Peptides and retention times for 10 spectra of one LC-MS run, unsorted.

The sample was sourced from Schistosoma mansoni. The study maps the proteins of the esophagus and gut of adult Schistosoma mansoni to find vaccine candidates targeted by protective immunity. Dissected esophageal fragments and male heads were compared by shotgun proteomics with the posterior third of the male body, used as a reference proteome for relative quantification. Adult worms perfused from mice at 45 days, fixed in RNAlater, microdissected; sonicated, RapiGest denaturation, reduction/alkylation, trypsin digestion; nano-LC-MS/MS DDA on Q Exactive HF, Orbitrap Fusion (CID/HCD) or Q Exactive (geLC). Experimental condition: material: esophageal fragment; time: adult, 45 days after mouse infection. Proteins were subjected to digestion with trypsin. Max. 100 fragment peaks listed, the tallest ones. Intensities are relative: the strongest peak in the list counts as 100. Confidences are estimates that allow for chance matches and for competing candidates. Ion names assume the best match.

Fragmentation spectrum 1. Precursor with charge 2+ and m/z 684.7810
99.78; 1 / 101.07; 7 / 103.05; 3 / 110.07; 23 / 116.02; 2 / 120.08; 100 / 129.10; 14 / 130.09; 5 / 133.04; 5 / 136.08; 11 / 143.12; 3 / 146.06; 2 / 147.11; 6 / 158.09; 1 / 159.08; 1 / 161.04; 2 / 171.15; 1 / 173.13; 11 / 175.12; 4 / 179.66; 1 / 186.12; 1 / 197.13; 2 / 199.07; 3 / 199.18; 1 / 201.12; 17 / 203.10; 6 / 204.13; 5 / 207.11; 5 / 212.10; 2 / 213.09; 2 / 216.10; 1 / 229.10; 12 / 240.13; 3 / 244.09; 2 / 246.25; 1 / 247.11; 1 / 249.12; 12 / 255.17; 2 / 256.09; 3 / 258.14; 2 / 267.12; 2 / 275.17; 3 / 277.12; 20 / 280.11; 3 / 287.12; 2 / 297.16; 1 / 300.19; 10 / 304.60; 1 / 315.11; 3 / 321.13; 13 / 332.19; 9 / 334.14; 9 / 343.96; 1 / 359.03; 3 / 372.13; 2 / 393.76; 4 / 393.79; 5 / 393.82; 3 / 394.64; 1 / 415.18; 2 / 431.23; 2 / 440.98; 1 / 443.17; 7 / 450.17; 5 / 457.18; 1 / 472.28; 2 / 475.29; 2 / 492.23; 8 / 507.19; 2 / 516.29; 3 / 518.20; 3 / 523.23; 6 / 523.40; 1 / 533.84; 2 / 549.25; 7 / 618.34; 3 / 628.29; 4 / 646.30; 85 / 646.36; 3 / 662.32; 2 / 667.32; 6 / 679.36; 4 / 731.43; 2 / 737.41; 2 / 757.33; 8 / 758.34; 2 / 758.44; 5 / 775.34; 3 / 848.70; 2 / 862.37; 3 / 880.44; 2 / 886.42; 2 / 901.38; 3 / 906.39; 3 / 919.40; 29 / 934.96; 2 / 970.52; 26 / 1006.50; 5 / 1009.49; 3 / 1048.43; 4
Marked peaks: imm(F) at 120.08, y7 at 646.30, y10 at 919.40, internal FE at 277.12, y1-H2O at 129.10, b2 at 321.13, internal FE-CO at 249.12, internal FEG at 334.14, y4 at 332.19, y8-H2O at 757.33, y5 at 492.23, y6 at 549.25, internal PGC[Carbamidomethyl]GA at 443.17, y1 at 147.11, imm(C(cam)) at 133.04, y1-NH3 at 130.09, y2 at 204.13, b3 at 450.17, y11 at 1048.43, y8 at 775.34, internal PGC[Carbamidomethyl] at 315.11, y10-H2O at 901.38, y3 at 275.17, y9 at 862.37, a1 at 146.06, b4 at 507.19, internal PGC[Carbamidomethyl]G at 372.13, y3-NH3 at 258.14, y2-H2O at 186.12
Candidate: [Acetyl]-MFEGSEPGC[Carbamidomethyl]GAGK
Probability: 99%
Eluted at 49.3 min

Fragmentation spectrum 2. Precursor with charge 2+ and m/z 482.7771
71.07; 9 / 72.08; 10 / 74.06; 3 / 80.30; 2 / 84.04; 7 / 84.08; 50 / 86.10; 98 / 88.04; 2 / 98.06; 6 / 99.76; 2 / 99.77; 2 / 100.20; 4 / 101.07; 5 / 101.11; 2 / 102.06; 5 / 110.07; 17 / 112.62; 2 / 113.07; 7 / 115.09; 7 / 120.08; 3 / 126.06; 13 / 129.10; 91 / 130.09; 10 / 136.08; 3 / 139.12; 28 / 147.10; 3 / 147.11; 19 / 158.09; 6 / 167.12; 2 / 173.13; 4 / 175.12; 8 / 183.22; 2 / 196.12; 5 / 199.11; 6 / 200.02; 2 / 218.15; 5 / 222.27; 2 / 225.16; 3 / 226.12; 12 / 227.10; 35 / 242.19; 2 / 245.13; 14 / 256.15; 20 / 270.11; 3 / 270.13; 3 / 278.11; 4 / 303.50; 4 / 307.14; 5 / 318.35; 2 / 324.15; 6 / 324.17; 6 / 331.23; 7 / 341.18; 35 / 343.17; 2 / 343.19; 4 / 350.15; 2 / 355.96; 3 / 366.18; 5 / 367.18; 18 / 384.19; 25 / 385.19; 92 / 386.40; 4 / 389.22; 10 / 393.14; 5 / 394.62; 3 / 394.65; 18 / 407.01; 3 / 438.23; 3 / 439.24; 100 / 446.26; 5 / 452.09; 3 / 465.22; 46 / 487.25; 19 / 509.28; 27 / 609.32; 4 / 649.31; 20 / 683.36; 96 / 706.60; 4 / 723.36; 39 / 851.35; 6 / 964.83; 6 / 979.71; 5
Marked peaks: imm(L/I) at 86.10, y1-H2O at 129.10, imm(K-NH3) at 84.08, y6 at 723.36, y1 at 147.11, y1-NH3 at 130.09, y3 at 331.23, y2 at 218.15, y4 at 446.26, y5 at 609.32, b2-NH3 at 225.16, imm(Y) at 136.08, imm(D) at 88.04, b2 at 242.19, imm(K) at 101.11
Candidate: LKNYDLAK
Probability: 99%
Eluted at 23.9 min

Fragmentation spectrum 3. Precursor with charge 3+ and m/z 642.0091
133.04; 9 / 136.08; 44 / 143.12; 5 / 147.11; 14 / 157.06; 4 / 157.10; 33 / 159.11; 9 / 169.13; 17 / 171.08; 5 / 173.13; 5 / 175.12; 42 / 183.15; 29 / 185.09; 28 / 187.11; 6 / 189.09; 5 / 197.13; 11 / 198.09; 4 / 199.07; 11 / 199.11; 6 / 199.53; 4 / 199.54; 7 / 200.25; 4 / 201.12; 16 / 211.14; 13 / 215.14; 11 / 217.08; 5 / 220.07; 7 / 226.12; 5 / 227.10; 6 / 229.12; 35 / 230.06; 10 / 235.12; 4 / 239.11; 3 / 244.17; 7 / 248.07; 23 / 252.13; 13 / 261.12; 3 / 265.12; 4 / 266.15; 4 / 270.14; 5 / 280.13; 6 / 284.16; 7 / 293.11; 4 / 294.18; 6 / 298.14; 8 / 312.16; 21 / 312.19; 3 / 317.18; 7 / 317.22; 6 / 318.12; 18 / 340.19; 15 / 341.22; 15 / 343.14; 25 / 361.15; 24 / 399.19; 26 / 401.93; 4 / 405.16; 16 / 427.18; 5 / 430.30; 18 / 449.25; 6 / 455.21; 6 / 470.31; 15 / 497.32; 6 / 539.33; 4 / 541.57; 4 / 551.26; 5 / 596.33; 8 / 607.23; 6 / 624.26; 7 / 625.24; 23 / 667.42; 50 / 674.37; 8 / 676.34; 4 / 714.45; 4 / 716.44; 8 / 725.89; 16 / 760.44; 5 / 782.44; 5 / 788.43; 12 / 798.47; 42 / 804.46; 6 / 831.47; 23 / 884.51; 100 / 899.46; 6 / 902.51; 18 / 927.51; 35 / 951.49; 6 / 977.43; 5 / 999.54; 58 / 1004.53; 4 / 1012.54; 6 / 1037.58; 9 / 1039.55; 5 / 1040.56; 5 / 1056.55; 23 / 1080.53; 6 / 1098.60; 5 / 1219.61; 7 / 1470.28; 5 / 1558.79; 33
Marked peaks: y1 at 175.12, b3-H2O at 343.14, b3 at 361.15, b2 at 248.07, y7 at 831.47, y8 at 902.51, y13^2 at 725.89, y4 at 470.31, b2-H2O at 230.06, a1 at 133.04, y6 at 716.44, a2 at 220.07
Candidate: C[Carbamidomethyl]SLLPLSNHADFVPVVR
Probability: 99%
Looks chimeric with: ESVELPLTHPELYEEMGIRPPK, 4+, precursor 641.83. Ions: y1 at 147.11, b2 at 217.08, y2 at 244.17, y3 at 341.22, y4 at 497.32, y6 at 667.42, y7 at 798.47, y8 at 927.51, y9 at 1056.55, y10 at 1219.61, y13 at 1558.79
Eluted at 59.7 min

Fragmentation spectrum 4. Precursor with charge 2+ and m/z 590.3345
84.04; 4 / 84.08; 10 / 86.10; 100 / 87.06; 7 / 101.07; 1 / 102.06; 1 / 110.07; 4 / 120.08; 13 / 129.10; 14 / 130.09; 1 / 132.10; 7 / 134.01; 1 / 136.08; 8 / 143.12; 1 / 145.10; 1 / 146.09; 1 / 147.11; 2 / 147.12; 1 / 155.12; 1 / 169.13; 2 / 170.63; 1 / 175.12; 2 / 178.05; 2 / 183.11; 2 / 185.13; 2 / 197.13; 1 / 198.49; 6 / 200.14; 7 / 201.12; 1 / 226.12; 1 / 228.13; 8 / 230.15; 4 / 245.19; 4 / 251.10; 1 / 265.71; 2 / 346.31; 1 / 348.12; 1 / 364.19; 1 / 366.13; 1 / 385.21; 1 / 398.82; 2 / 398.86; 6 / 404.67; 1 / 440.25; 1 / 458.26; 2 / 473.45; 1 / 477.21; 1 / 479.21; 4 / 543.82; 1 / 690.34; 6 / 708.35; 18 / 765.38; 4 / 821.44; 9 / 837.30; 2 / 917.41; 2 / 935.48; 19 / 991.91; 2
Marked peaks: imm(L/I) at 86.10, b8 at 935.48, b6 at 708.35, imm(K-NH3) at 84.08, b7 at 821.44, internal IN at 228.13, imm(Y) at 136.08, imm(N) at 87.06, y1 at 132.10, internal IN-CO at 200.14, b6-H2O at 690.34, internal IDSY at 479.21, y2 at 245.19, b2 at 230.15, b4 at 458.26, internal DSY-H2O at 348.12, b4-H2O at 440.25, internal SYI at 364.19, internal DSY at 366.13, internal SY at 251.10
Candidate: TKIDSYINIL
Probability: 99%
Eluted at 61.6 min

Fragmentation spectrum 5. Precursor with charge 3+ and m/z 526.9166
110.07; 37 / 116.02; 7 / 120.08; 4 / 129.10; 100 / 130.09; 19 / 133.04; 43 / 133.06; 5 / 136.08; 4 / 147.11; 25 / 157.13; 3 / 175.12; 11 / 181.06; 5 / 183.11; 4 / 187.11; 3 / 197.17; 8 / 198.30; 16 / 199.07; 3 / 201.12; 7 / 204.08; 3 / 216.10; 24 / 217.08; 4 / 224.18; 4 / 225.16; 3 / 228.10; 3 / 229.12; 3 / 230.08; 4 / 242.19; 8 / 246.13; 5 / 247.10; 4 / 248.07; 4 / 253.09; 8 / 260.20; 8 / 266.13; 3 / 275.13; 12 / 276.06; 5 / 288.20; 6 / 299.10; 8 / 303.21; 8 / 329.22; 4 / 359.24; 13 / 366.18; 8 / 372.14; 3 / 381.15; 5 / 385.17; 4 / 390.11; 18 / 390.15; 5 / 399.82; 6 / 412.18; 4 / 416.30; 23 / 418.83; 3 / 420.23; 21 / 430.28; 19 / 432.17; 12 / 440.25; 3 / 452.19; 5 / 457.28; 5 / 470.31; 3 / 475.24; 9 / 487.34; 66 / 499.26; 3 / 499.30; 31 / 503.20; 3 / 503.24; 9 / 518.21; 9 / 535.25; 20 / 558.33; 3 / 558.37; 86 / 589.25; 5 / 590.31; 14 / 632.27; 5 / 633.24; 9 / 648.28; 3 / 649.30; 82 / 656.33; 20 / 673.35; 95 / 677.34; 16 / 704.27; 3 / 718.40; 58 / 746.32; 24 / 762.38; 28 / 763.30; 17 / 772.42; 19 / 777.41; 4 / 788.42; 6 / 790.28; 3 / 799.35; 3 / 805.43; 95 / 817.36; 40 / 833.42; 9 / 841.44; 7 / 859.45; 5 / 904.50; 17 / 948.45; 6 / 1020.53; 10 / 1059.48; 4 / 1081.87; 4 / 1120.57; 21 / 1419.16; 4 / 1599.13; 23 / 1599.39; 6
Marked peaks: y1-H2O at 129.10, y5 at 649.30, imm(C(cam)) at 133.04, b7 at 817.36, imm(H) at 110.07, y6 at 762.38, y1 at 147.11, b6 at 746.32, y3 at 420.23, y4 at 535.25, y1-NH3 at 130.09, internal NDC[Carbamidomethyl] at 390.11, y7 at 833.42, a4 at 475.24, internal DHHQ at 518.21, b4 at 503.24, b3 at 366.18, y2 at 260.20, y2-H2O at 242.19, a2 at 201.12, y8 at 948.45, y5-NH3 at 632.27, internal DHH at 390.15, internal HQD at 381.15, internal HQDA at 452.19, y9-NH3 at 1059.48, b2 at 229.12, b7-H2O at 799.35
Candidate: LDHHQDAINDC[Carbamidomethyl]LK
Probability: 99%
Eluted at 26.4 min

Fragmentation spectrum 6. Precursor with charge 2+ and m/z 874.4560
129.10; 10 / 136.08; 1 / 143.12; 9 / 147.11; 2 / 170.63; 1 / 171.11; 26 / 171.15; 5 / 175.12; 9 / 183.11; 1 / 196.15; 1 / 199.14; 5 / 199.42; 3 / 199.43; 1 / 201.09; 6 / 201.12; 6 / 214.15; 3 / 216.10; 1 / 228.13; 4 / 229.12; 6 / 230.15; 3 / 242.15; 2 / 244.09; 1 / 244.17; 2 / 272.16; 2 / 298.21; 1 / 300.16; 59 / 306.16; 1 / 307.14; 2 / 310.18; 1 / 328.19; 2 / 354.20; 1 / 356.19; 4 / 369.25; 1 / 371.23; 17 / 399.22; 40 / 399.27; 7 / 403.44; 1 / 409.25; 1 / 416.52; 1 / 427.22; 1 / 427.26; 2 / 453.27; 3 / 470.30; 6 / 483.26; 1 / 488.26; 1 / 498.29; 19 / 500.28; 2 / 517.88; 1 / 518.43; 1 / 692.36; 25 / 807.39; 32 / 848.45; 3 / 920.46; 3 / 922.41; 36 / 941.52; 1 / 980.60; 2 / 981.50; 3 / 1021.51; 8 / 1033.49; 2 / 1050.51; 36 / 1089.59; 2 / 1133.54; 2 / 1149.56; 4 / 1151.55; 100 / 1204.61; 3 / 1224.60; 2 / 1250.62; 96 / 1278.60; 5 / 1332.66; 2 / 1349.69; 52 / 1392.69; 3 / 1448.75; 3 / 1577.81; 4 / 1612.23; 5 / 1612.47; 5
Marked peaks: y9 at 1151.55, y10 at 1250.62, b3 at 300.16, y11 at 1349.69, b4 at 399.22, y7 at 922.41, y8 at 1050.51, y6 at 807.39, b2 at 171.11, y5 at 692.36, b5 at 498.29, a4 at 371.23, a2 at 143.12, y1 at 175.12, internal EV at 229.12, a5 at 470.30, internal AE at 201.09, internal VT at 201.12, internal VV-CO at 171.15, internal VV at 199.14, y13 at 1577.81, y12 at 1448.75, internal TK at 230.15, y11-NH3 at 1332.66, a3 at 272.16, y9-H2O at 1133.54, internal EVV at 328.19, internal EVVV at 427.26, y8-NH3 at 1033.49, y2 at 306.16, b9 at 941.52, internal VVV at 298.21, internal VT-H2O at 183.11, internal EVV-H2O at 310.18
Candidate: VAEVVVTKDDC[Carbamidomethyl]LLMR
Probability: 99%
Eluted at 46.7 min

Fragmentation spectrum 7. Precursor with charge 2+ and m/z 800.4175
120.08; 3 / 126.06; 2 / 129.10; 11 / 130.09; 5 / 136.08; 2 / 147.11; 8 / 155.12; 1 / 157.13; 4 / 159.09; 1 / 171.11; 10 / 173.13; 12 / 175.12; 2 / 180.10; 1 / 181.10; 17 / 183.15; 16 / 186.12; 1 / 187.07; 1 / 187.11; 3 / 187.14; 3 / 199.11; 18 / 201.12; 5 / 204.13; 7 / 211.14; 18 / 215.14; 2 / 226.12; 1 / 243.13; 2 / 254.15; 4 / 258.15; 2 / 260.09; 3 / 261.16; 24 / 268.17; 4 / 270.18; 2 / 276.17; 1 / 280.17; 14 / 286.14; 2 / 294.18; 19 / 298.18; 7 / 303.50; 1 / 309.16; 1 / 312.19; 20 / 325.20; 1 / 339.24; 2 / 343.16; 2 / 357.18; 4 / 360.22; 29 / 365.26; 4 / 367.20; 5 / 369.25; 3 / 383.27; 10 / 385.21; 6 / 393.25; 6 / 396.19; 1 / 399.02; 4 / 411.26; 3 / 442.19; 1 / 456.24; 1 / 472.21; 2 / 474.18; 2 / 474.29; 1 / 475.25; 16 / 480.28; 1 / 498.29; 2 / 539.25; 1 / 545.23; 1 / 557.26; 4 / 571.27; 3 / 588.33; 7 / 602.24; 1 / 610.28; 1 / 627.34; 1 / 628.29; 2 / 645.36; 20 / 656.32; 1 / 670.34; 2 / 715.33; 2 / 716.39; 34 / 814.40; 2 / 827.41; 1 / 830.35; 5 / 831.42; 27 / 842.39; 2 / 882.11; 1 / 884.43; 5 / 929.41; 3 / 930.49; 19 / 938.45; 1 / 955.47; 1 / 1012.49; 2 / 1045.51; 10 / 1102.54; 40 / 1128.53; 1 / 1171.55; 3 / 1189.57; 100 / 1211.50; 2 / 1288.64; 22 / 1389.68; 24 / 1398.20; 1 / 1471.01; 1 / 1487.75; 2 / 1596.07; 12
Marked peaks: y13 at 1189.57, y12 at 1102.54, y8 at 716.39, y4 at 360.22, y9 at 831.42, y15 at 1389.68, y3 at 261.16, y14 at 1288.64, b3 at 312.19, y7 at 645.36, y10 at 930.49, b3-H2O at 294.18, internal PT at 199.11, b2 at 211.14, internal PT-H2O at 181.10, y5 at 475.25, a2 at 183.15, internal PTV-H2O at 280.17, internal TV-CO at 173.13, y1-H2O at 129.10, internal GL at 171.11, a4 at 383.27, y11 at 1045.51, y1 at 147.11, y2 at 204.13, internal PTV at 298.18, y6 at 588.33, internal PTVS at 385.21, b4-H2O at 393.25, b9 at 884.43, y1-NH3 at 130.09, internal TV at 201.12, internal PTVSGD at 557.26, internal DAGL at 357.18, b4 at 411.26, y2-NH3 at 187.11, internal SGD at 260.09, y13-H2O at 1171.55, b11 at 1012.49, internal VDAG at 343.16, y9-NH3 at 814.40, internal VDA at 286.14, b7 at 670.34, b5 at 498.29, b10 at 955.47, y2-H2O at 186.12, b5-H2O at 480.28, internal DA at 187.07
Candidate: LPTVSGDVDAGLDVGGK
Probability: 99%
Eluted at 50.9 min

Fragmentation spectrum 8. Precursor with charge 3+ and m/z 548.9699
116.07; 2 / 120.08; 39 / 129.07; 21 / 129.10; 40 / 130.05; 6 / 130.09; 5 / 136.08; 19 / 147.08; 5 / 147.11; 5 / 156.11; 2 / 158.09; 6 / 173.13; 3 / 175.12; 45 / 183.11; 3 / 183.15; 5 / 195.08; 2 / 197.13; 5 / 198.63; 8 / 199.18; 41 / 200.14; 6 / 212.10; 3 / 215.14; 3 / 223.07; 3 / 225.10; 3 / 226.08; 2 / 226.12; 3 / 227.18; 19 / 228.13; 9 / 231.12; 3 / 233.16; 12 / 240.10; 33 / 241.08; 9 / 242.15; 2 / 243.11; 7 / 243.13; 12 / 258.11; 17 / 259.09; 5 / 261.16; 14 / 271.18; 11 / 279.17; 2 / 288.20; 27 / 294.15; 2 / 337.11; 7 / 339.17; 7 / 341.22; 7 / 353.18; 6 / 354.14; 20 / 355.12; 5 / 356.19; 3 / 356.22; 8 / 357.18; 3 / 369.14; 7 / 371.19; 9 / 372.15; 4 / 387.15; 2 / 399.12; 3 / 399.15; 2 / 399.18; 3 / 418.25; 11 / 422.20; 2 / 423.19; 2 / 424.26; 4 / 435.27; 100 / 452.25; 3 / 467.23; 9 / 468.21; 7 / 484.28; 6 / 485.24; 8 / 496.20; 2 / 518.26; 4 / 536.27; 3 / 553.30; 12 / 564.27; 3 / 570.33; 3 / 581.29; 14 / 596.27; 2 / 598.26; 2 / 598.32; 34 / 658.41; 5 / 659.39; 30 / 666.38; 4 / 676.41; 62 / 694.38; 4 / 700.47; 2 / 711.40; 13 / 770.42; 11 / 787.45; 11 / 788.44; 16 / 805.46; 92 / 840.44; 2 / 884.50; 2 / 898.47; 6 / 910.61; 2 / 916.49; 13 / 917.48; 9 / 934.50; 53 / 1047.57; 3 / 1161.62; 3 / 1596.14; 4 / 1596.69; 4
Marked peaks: y3 at 435.27, y6 at 805.46, y5 at 676.41, y7 at 934.50, y1 at 175.12, a2 at 199.18, imm(F) at 120.08, b5 at 598.32, internal EQ-H2O at 240.10, y5-NH3 at 659.39, y2 at 288.20, internal EQN-H2O at 354.14, b2 at 227.18, internal EQ at 258.11, internal LF at 261.16, b5-NH3 at 581.29, b6 at 711.40, y7-H2O at 916.49, internal LF-CO at 233.16, internal LE at 243.13, y2-NH3 at 271.18, y6-H2O at 787.45, y3-NH3 at 418.25, internal EE-H2O at 241.08, internal NL at 228.13, internal LEQ at 371.19, y7-NH3 at 917.48, internal LEQN at 485.24, b3 at 356.22, internal NLE-H2O at 339.17, internal QN at 243.11, internal EEQ-H2O at 369.14, internal LEQ-H2O at 353.18, y1-NH3 at 158.09, internal NL-CO at 200.14, b4 at 484.28, internal EE at 259.09, b6-NH3 at 694.38, internal EQN at 372.15, internal EQLF at 518.26, y9 at 1161.62, internal LE-CO at 215.14, internal QNL at 356.19, internal NLE at 357.18, a5 at 570.33, b7 at 840.44, internal EEQ at 387.15, internal QL at 242.15
Candidate: LLEQNLEEQLFLR
Probability: 99%
Eluted at 67.1 min

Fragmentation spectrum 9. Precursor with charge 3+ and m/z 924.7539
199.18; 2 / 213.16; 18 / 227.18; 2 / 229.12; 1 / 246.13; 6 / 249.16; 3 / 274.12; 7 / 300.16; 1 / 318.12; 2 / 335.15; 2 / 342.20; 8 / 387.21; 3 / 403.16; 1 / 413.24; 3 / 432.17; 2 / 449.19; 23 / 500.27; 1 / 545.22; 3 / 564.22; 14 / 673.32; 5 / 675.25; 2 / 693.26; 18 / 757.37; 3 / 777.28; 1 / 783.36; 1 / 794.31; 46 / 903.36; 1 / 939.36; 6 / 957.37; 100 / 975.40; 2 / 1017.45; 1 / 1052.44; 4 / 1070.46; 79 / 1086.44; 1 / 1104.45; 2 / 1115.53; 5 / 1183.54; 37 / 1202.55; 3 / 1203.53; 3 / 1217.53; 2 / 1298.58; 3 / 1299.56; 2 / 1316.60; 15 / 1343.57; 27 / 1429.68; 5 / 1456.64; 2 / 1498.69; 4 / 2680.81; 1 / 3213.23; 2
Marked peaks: y7 at 957.37, y8 at 1070.46, y6 at 794.31, y9 at 1183.54, y10 at 1343.57, y3 at 449.19, b2 at 213.16, y5 at 693.26, b12 at 1316.60, y4 at 564.22, b3 at 342.20, internal LC[Carbamidomethyl] at 274.12, internal LC[Carbamidomethyl]-CO at 246.13, y7-H2O at 939.36, b13 at 1429.68, b10 at 1115.53, y8-H2O at 1052.44, b7 at 757.37, b12-H2O at 1298.58, b11 at 1202.55, b4 at 413.24, internal LC[Carbamidomethyl]I at 387.21, y3-NH3 at 432.17, y11 at 1456.64, y2-NH3 at 318.12, y2 at 335.15, internal II-CO at 199.18, b22^2 at 1299.56, y5-H2O at 675.25, internal II at 227.18, internal VE at 229.12, internal VEA at 300.16, y6-NH3 at 777.28, b5 at 500.27
Candidate: LVEASEQKDDSNLC[Carbamidomethyl]IIYTEDNC[Carbamidomethyl]R
Probability: 99%
Eluted at 46.2 min

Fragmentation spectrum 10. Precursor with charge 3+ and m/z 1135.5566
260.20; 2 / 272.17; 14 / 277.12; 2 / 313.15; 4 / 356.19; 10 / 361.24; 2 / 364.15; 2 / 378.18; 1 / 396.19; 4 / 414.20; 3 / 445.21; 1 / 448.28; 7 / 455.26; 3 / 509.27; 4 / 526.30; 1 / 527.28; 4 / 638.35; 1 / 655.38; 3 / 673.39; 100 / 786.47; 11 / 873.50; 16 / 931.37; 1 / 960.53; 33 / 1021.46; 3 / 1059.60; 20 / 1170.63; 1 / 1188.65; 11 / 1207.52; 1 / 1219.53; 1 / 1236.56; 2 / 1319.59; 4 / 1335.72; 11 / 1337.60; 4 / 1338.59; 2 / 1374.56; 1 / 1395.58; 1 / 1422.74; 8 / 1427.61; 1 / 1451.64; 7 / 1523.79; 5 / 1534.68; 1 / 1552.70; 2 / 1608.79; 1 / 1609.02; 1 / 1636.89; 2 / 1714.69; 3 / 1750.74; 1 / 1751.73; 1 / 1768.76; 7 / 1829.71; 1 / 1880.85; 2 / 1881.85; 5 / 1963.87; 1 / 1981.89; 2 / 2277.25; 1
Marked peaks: y6 at 673.39, y9 at 960.53, y10 at 1059.60, y8 at 873.50, y12 at 1335.72, y7 at 786.47, y11 at 1188.65, b3 at 356.19, y13 at 1422.74, y4 at 448.28, b16 at 1768.76, b13 at 1451.64, y14 at 1523.79, b17 at 1881.85, b12-H2O at 1319.59, internal PQS at 313.15, internal PQSTI at 527.28, b12 at 1337.60, b5-NH3 at 509.27, internal QVAD at 414.20, b4 at 455.26, y6-H2O at 655.38, b9 at 1021.46, b11 at 1236.56, internal FE at 277.12, y3 at 361.24, internal SFE at 364.15, y2 at 260.20, b14 at 1552.70, y15 at 1636.89, b14-H2O at 1534.68, b16-NH3 at 1751.73, y11-H2O at 1170.63, b11-NH3 at 1219.53, b5 at 526.30, b16-H2O at 1750.74
Candidate: NIQVADNHENTTNTSELTSFEVSSIPQSTIK
Probability: 99%
Eluted at 55.6 min